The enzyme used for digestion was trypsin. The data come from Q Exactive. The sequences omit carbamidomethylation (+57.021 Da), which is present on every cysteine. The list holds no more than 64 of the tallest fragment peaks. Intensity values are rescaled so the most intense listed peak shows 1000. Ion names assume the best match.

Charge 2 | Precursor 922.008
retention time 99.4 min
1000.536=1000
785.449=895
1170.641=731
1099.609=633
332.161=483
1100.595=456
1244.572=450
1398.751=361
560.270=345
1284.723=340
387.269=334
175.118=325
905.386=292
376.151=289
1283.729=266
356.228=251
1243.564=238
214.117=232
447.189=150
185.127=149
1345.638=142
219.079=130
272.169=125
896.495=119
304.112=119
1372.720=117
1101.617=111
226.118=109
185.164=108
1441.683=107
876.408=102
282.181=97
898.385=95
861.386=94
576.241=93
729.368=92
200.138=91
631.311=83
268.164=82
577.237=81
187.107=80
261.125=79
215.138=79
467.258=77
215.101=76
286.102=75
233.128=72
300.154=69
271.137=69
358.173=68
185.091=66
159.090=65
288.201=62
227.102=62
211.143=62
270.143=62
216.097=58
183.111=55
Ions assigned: {"175.118": "y1", "185.091": "int. PS", "185.127": "b2", "187.107": "int. VS", "215.101": "int. VD", "216.097": "int. SQ", "219.079": "int. AM[Oxidation]", "226.118": "int. QP", "261.125": "int. M[Oxidation]L", "268.164": "b3-CH4SO", "288.201": "y2", "300.154": "int. DLA", "332.161": "b3", "376.151": "int. M[Oxidation]LD", "387.269": "y3", "447.189": "int. AM[Oxidation]LD", "560.270": "b5", "785.449": "y7", "1000.536": "y9", "1099.609": "y10", "1170.641": "y11", "1283.729": "y12", "1284.723": "y12 13C", "1398.751": "y13"}
First choice: IAM[Oxidation]LDLAVSQPSVDVLR
Confidence in the match: good, 90%
PTMs: oxidation on M3 | Formula: C80H139N21O26S | Monoisotopic mass: 1841.9921 Da | Share of listed intensity explained: 62% | Bond coverage: 11 of 16 | Observed mass: 1842.001 Da | Residues the ladder does not order: I1-A2, S9-Q10, P11-D14